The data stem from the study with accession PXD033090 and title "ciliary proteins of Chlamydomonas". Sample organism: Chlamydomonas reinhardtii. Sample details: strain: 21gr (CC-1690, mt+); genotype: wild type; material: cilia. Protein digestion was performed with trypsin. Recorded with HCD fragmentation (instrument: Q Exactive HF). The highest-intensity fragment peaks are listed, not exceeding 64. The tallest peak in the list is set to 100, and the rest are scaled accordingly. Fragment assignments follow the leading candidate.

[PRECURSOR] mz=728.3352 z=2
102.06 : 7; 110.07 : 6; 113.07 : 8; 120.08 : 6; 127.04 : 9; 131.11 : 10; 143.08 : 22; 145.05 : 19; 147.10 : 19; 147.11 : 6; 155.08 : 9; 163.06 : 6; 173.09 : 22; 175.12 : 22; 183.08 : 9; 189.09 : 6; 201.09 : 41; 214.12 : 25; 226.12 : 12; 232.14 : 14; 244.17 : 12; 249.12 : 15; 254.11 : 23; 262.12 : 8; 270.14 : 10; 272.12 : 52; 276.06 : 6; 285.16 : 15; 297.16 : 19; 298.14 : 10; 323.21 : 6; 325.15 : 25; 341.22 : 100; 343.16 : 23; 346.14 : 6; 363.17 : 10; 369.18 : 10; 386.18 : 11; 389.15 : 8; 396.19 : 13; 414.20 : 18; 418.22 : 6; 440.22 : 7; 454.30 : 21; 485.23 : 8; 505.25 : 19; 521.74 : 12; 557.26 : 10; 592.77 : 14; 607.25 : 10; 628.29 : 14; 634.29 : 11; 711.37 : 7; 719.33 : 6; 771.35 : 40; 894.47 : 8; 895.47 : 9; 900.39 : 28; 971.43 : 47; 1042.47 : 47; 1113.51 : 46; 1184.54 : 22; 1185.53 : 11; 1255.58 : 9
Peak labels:
ion	m/z
a1	102.06
Imm-H	110.07
internal AA	143.08
a2	173.09
y1	175.12
b2-H2O	183.08
b2	201.09
internal AAA	214.12
y2	232.14
b3-H2O	254.11
b3	272.12
internal AAAA	285.16
b4-H2O	325.15
b4	343.16
b5-H2O	396.19
b5	414.20
y3	418.22
b6	485.23
y4	505.25
y9++	521.74
y10++	557.26
y11++	592.77
y12++	628.29
y5	634.29
precursor-H2O++	719.33
y6	771.35
y7	900.39
y8	971.43
y9	1042.47
y10	1113.51
y11	1184.54
y12	1255.58
Best match: EAAAAAAEHESWGR, high
Mods: none
Elemental formula: C61H90N20O22
Mass error: +1.4 ppm
Bond coverage: 12 of 13
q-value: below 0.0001
Taxon: Chlamydomonas reinhardtii